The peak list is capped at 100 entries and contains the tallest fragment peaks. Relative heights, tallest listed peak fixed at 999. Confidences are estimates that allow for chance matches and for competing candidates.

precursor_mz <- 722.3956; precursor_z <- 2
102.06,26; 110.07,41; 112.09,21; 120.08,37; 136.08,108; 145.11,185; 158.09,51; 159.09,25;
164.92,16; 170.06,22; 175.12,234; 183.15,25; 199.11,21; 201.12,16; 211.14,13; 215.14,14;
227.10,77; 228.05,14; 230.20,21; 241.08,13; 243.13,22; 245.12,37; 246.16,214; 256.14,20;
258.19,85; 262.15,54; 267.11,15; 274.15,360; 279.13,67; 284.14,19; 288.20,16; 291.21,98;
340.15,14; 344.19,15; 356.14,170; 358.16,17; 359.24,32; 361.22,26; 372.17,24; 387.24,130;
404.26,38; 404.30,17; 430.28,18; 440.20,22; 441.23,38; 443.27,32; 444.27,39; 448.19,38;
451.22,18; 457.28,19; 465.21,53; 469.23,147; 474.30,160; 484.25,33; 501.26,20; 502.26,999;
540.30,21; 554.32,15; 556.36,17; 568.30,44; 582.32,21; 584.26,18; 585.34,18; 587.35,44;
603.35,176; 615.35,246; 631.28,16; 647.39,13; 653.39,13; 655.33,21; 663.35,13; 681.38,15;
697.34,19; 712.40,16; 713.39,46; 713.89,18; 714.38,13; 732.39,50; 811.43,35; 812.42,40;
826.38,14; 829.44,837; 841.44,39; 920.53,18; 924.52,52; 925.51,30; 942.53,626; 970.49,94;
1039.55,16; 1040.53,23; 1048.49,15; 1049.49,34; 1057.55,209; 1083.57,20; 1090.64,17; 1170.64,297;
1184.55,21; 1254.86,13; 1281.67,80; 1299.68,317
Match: [+144.1021]-ELDLPEELVSR
Confidence: almost certain, 99%
PTMs: an iTRAQ 4-plex tag on the N-terminus
Elemental formula: C60[13C]3H106N15[15N]O22
Calculated mass: 1442.7739 Da
Matched intensity: 78%
Backbone bonds with an ion: 10 of 10
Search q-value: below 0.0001
Precursor neutral mass: 1442.777 Da
Peak assignments:
175.12	y(1)
262.15	y(2)
361.22	y(3)
474.30	y(4)
603.35	y(5)
732.39	y(6)
829.44	y(7)
942.53	y(8)
1057.55	y(9)
1170.64	y(10)
274.15	b(1)
387.24	b(2)
502.26	b(3)
615.35	b(4)
712.40	b(5)
841.44	b(6)
970.49	b(7)
1083.57	b(8)
158.09	y(1)-NH3
245.12	y(2)-NH3
344.19	y(3)-NH3
457.28	y(4)-NH3
585.34	y(5)-H2O
714.38	y(6)-H2O
811.43	y(7)-H2O
812.42	y(7)-NH3
924.52	y(8)-H2O
1039.55	y(9)-H2O
1040.53	y(9)-NH3
484.25	b(3)-H2O
246.16	a(1)
359.24	a(2)
587.35	a(4)
713.39	p-H2O++
713.89	p-NH3++
183.15	LP-CO internal
199.11	PE-CO internal
211.14	LP internal
215.14	EL-CO internal
227.10	PE internal
243.13	EL internal
356.14	PEE internal
372.17	EEL internal
469.23	LPEE internal
568.30	PEELV internal
655.33	PEELVS internal
102.06	Imm-E
112.09	Imm-R-NH3
145.11	whole tag

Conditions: Sample: Mus musculus. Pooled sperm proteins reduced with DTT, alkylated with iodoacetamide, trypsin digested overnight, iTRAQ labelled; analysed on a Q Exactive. Recorded for this sample: material: sperm; itraq mix: Cmtm4 knockout and wild type. The peptides result from digestion with trypsin. MS used: Q Exactive.